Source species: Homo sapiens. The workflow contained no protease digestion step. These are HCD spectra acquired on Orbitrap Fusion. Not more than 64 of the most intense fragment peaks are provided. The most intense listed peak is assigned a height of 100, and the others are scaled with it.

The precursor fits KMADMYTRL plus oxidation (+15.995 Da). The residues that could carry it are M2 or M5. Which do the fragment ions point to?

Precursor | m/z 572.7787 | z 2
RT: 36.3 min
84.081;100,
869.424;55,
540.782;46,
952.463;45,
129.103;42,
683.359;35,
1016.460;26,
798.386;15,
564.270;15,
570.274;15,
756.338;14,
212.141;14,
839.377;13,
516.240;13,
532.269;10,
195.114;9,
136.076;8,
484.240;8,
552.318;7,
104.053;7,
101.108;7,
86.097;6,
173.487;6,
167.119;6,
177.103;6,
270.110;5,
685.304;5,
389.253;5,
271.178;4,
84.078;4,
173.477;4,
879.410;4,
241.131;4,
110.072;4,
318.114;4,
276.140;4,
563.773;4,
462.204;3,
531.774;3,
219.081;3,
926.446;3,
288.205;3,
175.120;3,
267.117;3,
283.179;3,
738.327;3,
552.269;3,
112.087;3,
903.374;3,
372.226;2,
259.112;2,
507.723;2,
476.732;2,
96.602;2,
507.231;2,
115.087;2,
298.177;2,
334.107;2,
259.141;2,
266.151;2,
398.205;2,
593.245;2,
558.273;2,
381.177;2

The ions y_5 at 683.359, y_6 at 798.386 and y_7 at 869.424 fit M2 and not M5. The modification sits at M2, so the peptide is KM[Oxidation]ADMYTRL.

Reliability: 99%
Assignments:
| m/z | ion |
|---|---|
| 84.08 | imm. K-NH3 |
| 86.10 | imm. L/I |
| 101.11 | a_1 |
| 104.05 | imm. M |
| 112.09 | imm. R-NH3 |
| 136.08 | imm. Y |
| 212.14 | b_2-CH4SO |
| 259.11 | b_2-NH3 |
| 271.18 | y_2-NH3 |
| 276.14 | b_2 |
| 283.18 | b_3-CH4SO |
| 288.21 | y_2 |
| 318.11 | internal ADM |
| 334.11 | internal M[Oxidation]AD |
| 372.23 | y_3-NH3 |
| 389.25 | y_3 |
| 398.21 | b_4-CH4SO |
| 462.20 | b_4 |
| 507.23 | b_8^2 |
| 540.78 | p-CH4SO^2 |
| 552.32 | y_4 |
| 563.77 | p-H2O^2 |
| 564.27 | p-NH3^2 |
| 593.25 | b_5 |
| 683.36 | y_5 |
| 798.39 | y_6 |
| 869.42 | y_7 |
| 952.46 | y_8-CH4SO |
| 1016.46 | y_8 |